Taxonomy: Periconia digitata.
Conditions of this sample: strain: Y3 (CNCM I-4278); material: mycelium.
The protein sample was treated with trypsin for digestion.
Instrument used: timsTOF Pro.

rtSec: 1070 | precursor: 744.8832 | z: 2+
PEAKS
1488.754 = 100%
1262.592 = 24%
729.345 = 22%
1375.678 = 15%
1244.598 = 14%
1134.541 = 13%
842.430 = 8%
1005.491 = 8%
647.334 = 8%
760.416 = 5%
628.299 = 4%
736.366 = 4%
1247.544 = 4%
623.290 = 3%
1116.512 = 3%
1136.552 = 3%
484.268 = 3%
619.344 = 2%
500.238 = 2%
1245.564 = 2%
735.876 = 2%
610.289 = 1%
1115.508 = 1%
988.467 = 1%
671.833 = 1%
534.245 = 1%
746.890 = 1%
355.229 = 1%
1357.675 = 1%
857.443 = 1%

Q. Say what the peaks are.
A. 500.238 [y4] | 628.299 [y5 +Q] | 729.345 [y6 +T] | 842.430 [y7 +I] | 1005.491 [y8 +Y] | 1134.541 [y9 +E] | 1262.592 [y10 +Q] | 1375.678 [y11 +L] | 355.229 [b3 +ILQ] | 484.268 [b4 +E] | 647.334 [b5 +Y] | 760.416 [b6 +I] | 671.833 [b11^2] | 610.289 [y5-18] | 988.467 [y8-17] | 1116.512 [y9-18] | 1245.564 [y10-17] | 623.290 [y10-17^2] | 1357.675 [y11-18] | 619.344 [a5] | 735.876 [precursor-18^2] | 736.366 [precursor-17^2] | 1488.754 [precursor]

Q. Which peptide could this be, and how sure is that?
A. ILQEYITQESHK
Certainty: very high, 99%

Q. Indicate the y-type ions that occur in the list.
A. y4, y5, y6, y7, y8, y9, y10 and y11.

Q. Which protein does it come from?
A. MHD domain-containing protein (PDIGIT_LOCUS3014, A0A9W4U982), residues 130 to 141.